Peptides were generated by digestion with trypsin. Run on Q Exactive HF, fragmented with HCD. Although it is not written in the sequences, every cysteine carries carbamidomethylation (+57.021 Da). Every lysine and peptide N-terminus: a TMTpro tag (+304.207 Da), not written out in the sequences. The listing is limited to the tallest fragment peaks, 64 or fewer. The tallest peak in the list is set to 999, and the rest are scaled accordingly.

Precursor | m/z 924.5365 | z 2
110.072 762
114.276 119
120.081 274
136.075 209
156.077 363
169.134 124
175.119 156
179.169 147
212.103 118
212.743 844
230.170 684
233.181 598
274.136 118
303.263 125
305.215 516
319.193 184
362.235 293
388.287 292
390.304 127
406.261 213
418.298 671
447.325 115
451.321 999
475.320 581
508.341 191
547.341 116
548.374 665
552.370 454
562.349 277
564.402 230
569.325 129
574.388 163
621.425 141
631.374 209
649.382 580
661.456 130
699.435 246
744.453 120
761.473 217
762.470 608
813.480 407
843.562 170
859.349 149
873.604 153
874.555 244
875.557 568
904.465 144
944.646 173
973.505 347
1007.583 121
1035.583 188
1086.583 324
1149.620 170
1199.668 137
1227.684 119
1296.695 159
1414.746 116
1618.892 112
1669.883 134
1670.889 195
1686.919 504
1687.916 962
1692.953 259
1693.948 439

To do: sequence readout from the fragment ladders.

Precursor (2+) at m/z 924.5365: neutral mass 1847.058 Da.

With water plus a proton (19.018) as the starting point, the y ladder from the C-terminus reads:
y1 451.321: +432.303 = K(+304.21)
y2 552.370: +101.049 = T
y3 699.435: +147.065 = F
y4 813.480: +114.045 = N
y5 973.505: +160.025 = C(+57.02)
y6 1086.583: +113.078 = L/I
y7 1199.668: +113.085 = L/I
Gap from the last y ion to MH+: 648.40 = a gap of unknown composition

From the N-terminus, the b series, with one proton (1.007) as its origin:
b1 362.235: +361.228 = G with the terminal +304.21
b2 475.320: +113.085 = L/I
b3 562.349: +87.029 = S
b4 649.382: +87.033 = S
b5 762.470: +113.088 = L/I
b6 875.557: +113.087 = L/I
b7 1035.583: +160.026 = C(+57.02)
b8 1149.620: +114.037 = N
b9 1296.695: +147.075 = F
From the last b ion up to MH+ less water: 533.36 = a gap that could be K(+304.21) + T

Result: GLSSLLCNFTK, 1847.047 Da (calculated). These steps cannot tell L from I.

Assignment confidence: confident, 99%
Fragment ions: 451.32 [y(1)], 552.37 [y(2)], 699.44 [y(3)], 813.48 [y(4)], 973.51 [y(5)], 1086.58 [y(6)], 1199.67 [y(7)], 362.24 [b(1)], 475.32 [b(2)], 562.35 [b(3)], 649.38 [b(4)], 762.47 [b(5)], 875.56 [b(6)], 1035.58 [b(7)], 1149.62 [b(8)], 1296.70 [b(9)], 631.37 [b(4)-H2O], 744.45 [b(5)-H2O], 447.33 [a(2)], 1007.58 [a(7)], 120.08 [imm F], 305.22 [intact tag]